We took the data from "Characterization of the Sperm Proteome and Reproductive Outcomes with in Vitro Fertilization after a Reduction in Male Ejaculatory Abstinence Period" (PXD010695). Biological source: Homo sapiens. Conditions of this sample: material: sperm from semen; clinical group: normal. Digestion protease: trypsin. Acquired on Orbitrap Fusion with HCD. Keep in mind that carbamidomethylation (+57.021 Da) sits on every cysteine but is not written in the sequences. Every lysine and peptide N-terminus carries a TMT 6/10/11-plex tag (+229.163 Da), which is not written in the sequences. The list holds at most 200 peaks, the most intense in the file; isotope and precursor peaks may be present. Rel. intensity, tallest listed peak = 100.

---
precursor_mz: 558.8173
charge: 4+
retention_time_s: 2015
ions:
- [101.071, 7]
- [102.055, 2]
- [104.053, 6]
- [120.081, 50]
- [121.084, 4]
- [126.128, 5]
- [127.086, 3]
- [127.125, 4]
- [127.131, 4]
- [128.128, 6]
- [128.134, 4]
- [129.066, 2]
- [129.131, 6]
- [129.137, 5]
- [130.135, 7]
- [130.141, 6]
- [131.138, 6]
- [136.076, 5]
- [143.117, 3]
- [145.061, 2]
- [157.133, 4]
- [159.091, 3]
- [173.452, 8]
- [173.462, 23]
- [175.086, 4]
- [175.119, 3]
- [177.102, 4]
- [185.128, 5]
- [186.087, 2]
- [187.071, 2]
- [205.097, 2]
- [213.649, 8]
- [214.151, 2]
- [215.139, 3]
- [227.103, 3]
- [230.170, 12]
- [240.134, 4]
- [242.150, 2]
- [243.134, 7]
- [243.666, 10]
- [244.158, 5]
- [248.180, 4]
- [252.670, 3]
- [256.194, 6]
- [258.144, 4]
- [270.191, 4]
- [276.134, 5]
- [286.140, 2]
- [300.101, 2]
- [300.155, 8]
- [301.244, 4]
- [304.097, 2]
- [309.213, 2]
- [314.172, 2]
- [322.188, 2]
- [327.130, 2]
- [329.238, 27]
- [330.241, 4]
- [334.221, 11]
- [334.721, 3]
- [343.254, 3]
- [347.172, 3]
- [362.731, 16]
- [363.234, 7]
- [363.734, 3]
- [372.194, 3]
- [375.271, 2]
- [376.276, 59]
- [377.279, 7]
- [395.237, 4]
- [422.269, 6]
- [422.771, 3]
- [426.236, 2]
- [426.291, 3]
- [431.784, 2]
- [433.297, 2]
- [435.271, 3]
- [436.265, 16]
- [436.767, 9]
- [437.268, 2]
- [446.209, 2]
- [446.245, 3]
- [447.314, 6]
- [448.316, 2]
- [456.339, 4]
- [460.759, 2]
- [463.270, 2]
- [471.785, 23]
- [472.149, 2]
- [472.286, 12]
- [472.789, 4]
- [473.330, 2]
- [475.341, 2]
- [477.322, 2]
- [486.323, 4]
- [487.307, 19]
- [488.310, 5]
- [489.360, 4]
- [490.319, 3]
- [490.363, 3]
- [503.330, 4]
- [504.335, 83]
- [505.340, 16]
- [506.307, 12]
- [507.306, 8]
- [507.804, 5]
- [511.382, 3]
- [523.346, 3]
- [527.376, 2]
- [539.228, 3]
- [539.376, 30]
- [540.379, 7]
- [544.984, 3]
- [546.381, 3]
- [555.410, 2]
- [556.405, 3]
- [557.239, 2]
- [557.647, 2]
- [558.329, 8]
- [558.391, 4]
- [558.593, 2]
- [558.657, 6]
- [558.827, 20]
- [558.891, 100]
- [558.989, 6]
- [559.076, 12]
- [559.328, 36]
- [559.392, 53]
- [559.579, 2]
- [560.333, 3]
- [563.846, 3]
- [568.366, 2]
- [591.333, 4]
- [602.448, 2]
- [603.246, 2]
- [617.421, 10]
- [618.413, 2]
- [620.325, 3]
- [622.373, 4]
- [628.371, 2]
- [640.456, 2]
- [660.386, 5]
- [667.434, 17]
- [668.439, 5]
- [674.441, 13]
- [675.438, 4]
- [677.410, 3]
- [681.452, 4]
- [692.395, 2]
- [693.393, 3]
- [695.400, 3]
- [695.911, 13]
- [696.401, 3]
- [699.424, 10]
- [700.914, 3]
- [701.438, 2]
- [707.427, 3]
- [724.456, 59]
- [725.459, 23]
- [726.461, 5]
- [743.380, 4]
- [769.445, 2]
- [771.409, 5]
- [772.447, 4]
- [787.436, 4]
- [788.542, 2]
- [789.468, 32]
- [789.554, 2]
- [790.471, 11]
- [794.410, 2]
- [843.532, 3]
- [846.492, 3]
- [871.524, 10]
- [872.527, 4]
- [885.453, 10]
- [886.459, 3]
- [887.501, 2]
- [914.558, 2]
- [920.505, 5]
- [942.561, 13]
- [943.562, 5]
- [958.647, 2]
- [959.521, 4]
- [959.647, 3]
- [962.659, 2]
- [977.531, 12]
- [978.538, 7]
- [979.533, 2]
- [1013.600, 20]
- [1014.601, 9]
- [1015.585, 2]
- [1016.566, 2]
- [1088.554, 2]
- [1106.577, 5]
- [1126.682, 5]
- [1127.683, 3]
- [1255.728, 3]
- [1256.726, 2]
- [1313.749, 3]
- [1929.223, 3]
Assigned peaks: 376.276 y1, 504.335 y2, 252.670 y2^2+, 617.421 y3, 309.213 y3^2+, 674.441 y4, 789.468 y5, 395.237 y5^2+, 920.505 y6, 460.759 y6^2+, 977.531 y7, 1106.577 y8, 329.238 b1, 426.291 b2, 539.376 b3, 667.434 b4, 724.456 b5, 871.524 b6, 942.561 b7, 1013.600 b8, 1126.682 b9, 1255.728 b10, 486.323 y2-18, 487.307 y2-17, 244.158 y2-17^2+, 772.447 y5-17, 1088.554 y8-18, 707.427 b5-17, 301.244 a1, 511.382 a3, 843.532 a6, 157.133 internal AL-28, 177.102 internal GF-28, 185.128 internal AL, 186.087 internal QG, 187.071 internal EG, 205.097 internal GF, 215.139 internal LE-28, 242.150 internal LQ, 243.134 internal LE, 276.134 internal GFA, 286.140 internal N[+0.9840]GI, 300.155 internal LEG, 304.097 internal GMN[+0.9840], 314.172 internal ALE, 347.172 internal GFAA, 101.071 imm(Q), 102.055 imm(E), 104.053 imm(M), 120.081 imm(F), 230.170 tag ion, 126.128 tag reporter, 127.125 tag reporter, 127.131 tag reporter, 128.128 tag reporter, 128.134 tag reporter, 129.131 tag reporter, 129.137 tag reporter, 130.135 tag reporter, 130.141 tag reporter, 131.138 tag reporter, 121.084 imm(F) isotope, 330.241 b1 isotope, 377.279 y1 isotope, 488.310 y2-17 isotope, 505.340 y2 isotope, 540.379 b3 isotope, 668.439 b4 isotope, 675.438 y4 isotope, 725.459 b5 isotope, 726.461 b5 2nd isotope, 790.471 y5 isotope, 872.527 b6 isotope, 943.562 b7 isotope, 978.538 y7 isotope, 979.533 y7 2nd isotope, 1014.601 b8 isotope, 1127.683 b9 isotope, 1256.726 b10 isotope
Putative IDs:
- VPLQGFAALEGMN[+0.9840]GIQK (confidence 0.99)
Elemental formula: C95[13C]8H168N22[15N]2O28S | Mass error: +0.5 ppm | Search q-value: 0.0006 | Neutral mass: 2231.240 Da | Order taken from the database: none